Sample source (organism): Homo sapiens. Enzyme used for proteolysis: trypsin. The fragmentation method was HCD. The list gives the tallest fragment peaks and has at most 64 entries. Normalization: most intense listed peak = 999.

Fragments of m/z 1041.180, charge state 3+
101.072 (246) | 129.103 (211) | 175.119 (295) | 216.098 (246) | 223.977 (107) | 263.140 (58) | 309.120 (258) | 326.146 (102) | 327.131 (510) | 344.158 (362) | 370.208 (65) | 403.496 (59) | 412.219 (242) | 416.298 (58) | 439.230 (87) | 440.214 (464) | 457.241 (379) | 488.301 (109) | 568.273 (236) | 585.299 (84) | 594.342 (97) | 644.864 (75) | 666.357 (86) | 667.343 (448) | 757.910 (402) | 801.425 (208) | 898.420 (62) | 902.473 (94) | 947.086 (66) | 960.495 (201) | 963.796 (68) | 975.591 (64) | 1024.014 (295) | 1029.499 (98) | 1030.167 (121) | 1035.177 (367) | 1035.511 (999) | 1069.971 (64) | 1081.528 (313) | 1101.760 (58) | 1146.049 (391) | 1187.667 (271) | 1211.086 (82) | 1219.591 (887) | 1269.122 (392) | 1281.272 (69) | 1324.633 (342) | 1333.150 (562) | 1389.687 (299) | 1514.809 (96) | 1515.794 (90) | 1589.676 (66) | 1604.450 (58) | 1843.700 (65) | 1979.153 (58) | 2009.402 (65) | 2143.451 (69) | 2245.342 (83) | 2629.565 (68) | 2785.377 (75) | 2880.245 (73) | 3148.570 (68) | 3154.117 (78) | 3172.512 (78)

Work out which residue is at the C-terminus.
R, that is, arginine.

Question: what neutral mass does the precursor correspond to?
Applying (m/z − 1.00728) × 3 yields 3120.518 Da.

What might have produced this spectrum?
QSQIQVFEDGADTTSPETPDSSASKVLKR
Confidence: 99%

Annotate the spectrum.
ion	m/z
a1	101.072
y1	175.119
b2	216.098
b3-H2O	326.146
b3-NH3	327.131
b3	344.158
internal QIQ	370.208
y3	416.298
b4-H2O	439.230
b4-NH3	440.214
b4	457.241
y9++	488.301
b5-NH3	568.273
b5	585.299
y11++	594.342
y12++	644.864
b6-H2O	666.357
b6-NH3	667.343
y14++	757.910
y15++	801.425
y17++	902.473
b8	960.495
y9	975.591
y20++	1024.014
precursor-H2O+++	1035.177
precursor-NH3+++	1035.511
y21++	1081.528
y22++	1146.049
y11	1187.667
y23-NH3++	1211.086
y23++	1219.591
y24++	1269.122
y25-NH3++	1324.633
y25++	1333.150
y26++	1389.687
y14	1514.809